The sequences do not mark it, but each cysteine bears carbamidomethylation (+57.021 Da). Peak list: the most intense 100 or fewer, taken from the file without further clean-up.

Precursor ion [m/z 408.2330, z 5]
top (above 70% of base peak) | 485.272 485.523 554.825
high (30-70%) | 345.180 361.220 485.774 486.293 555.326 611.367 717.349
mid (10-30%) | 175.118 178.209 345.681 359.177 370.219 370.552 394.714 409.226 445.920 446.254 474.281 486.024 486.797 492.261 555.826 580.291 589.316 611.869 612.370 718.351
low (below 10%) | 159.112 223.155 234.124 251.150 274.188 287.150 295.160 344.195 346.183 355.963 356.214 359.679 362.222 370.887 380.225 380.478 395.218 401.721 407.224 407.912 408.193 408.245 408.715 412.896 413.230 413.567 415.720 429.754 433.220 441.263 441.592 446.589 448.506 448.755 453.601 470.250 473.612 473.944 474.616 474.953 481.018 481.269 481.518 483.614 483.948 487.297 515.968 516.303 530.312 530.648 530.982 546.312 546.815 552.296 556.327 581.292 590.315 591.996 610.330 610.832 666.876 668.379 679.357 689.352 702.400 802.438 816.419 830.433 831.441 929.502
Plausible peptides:
1) VFREFHLHLRLPMSVR | 0.99
Modifications: none
Chemical formula: C94H149N29O20S
Mass error: +1.6 ppm
Share of listed intensity explained: 45%
Backbone bonds with an ion: 11 of 15
Observed mass: 2036.129 Da
Order not shown by the fragments: V1-F5
Ion assignments: 175.118 -> y1+, 274.188 -> y2+, 361.220 -> y3+, 492.261 -> y4+, 589.316 -> y5+, 295.160 -> y5++, 702.400 -> y6+, 429.754 -> y7++, 486.293 -> y8++, 554.825 -> y9++, 370.219 -> y9+++, 611.367 -> y10++, 453.601 -> y11+++, 679.357 -> b5+, 816.419 -> b6+, 929.502 -> b7+, 668.379 -> b10++, 445.920 -> b10+++, 483.614 -> b11+++, 515.968 -> b12+++, 344.195 -> y3-NH3+, 546.312 -> y9-NH3++, 433.220 -> internal FRE, 580.291 -> internal FREF, 362.222 -> y3+ isotope, 370.552 -> y9+++ isotope, 370.887 -> y9+++ 2nd isotope, 446.254 -> b10+++ isotope, 446.589 -> b10+++ 2nd isotope, 483.948 -> b11+++ isotope, 486.797 -> y8++ isotope, 487.297 -> y8++ 2nd isotope, 516.303 -> b12+++ isotope, 546.815 -> y9-NH3++ isotope, 555.326 -> y9++ isotope, 555.826 -> y9++ 2nd isotope, 556.327 -> y9++ 3rd isotope, 581.292 -> internal FREF isotope, 590.315 -> y5+ isotope, 611.869 -> y10++ isotope, 612.370 -> y10++ 2nd isotope

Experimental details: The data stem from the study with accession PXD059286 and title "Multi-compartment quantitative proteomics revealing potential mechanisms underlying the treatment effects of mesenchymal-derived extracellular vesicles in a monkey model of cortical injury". This one is from Macaca mulatta. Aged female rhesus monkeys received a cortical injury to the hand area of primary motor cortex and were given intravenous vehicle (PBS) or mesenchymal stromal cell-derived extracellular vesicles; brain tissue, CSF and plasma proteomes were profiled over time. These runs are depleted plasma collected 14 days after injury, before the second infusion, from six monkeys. The sample: material: depleted plasma; health: cortical injury of primary motor cortex; time: 14 days after injury (before second infusion). The protease used was trypsin. The peptide ions were fragmented by HCD; the mass spectrometer was Orbitrap Fusion Lumos.